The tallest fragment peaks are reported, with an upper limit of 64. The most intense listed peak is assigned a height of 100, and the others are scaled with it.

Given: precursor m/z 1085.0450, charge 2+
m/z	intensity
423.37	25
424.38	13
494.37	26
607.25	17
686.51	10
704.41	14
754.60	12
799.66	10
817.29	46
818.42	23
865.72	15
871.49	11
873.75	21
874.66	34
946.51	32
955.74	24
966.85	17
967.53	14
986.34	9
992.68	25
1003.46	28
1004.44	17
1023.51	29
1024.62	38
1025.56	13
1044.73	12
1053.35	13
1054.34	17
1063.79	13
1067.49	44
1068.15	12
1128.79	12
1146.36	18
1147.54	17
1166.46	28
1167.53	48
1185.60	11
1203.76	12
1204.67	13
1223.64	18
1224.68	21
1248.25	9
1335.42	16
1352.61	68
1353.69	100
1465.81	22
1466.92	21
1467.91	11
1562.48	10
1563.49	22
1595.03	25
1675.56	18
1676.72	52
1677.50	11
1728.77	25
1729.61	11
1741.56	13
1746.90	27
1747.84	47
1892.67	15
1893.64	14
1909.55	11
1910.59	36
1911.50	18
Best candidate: ADLEM[Oxidation]QIE[Carbamidomethyl]SLTEELAYLK (65%)
Peak assignments:
m/z 423.37: y3
m/z 494.37: y4
m/z 607.25: y5
m/z 704.41: b6
m/z 817.29: b7
m/z 818.42: b7 isotope
m/z 865.72: y7
m/z 986.34: b8-NH3
m/z 1003.46: b8
m/z 1004.44: b8 isotope
m/z 1166.46: y10
m/z 1185.60: b10-H2O
m/z 1203.76: b10
m/z 1352.61: y11
m/z 1465.81: y12
m/z 1466.92: y12 isotope
m/z 1728.77: b15-H2O
m/z 1729.61: b15-H2O isotope
m/z 1746.90: b15

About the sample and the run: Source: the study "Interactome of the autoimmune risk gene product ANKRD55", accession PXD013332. The sample analysed here came from Homo sapiens. Sample conditions: strain: HEK293; material: cells; genotype: overexpression of FLAG-ANKRD55 isoform 001; extract: nuclear extract, FLAG immunoprecipitate; method: nanoLC-MS/MS, LTQ Orbitrap XL, DDA CID. Enzyme used for proteolysis: trypsin. Peptide fragmentation: CID. The fragment scans are low resolution (about ±0.5 m/z).